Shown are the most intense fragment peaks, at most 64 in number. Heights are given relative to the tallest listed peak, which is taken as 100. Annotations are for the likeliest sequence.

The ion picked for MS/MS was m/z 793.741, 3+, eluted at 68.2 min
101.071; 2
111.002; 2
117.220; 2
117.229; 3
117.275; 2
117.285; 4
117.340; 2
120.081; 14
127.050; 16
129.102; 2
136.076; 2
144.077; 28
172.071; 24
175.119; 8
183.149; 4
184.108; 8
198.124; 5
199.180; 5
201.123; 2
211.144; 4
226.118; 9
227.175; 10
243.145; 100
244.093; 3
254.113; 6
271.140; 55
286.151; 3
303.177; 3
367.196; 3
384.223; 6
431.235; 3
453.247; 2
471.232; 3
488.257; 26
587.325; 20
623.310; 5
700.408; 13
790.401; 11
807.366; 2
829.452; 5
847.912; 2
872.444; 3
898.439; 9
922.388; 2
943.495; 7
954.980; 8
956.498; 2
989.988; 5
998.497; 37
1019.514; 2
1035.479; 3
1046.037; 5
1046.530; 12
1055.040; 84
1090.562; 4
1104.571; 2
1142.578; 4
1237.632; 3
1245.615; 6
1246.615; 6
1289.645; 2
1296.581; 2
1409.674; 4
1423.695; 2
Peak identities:
m/z 175.119: y1 +R
m/z 303.177: y2 +Q
m/z 431.235: y3 +Q
m/z 488.257: y4 +G
m/z 587.325: y5 +V
m/z 700.408: y6 +L
m/z 829.452: y7 +E
m/z 943.495: y8 +N
m/z 1090.562: y9 +F
m/z 1237.632: y10 +F
m/z 1423.695: y12 +GE
m/z 790.401: y13(2+) +R
m/z 847.912: y14(2+) +D
m/z 898.439: y15(2+) +T
m/z 954.980: y16(2+) +L
m/z 998.497: y17(2+) +S
m/z 1055.040: y18(2+) +L
m/z 1104.571: y19(2+) +V
m/z 172.071: b1 +(cam)-N
m/z 271.140: b2 +V
m/z 384.223: b3 +L
m/z 1142.578: b10
m/z 1289.645: b11 +F
m/z 286.151: y2-17
m/z 471.232: y4-17
m/z 989.988: y17-17(2+)
m/z 1046.037: y18-18(2+)
m/z 1046.530: y18-17(2+)
m/z 254.113: b2-17
m/z 367.196: b3-17
m/z 453.247: b4-18
m/z 144.077: a1
m/z 243.145: a2
m/z 201.123: int LS
m/z 244.093: int NE
m/z 101.071: immonium Q
m/z 120.081: immonium F
First choice: (cam)-NVLSLTDRGEFFNELVGQQR (85%)
Chemical formula: C103H163N31O34 | Cleavages seen: 18 of 19 | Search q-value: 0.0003 | Taxon: Mus musculus | Observed mass: 2378.201 Da | Residues the ladder does not order: G9-E10

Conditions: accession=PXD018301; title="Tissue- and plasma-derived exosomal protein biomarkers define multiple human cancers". Organisms in this study: Homo sapiens and Mus musculus. Sample details: strain: 4T1 (breast cancer cell line); material: exosomes from cell culture supernatant; extract: sequential ultracentrifugation, tryptic digest. For digestion, trypsin was used. Fragmentation was carried out by HCD.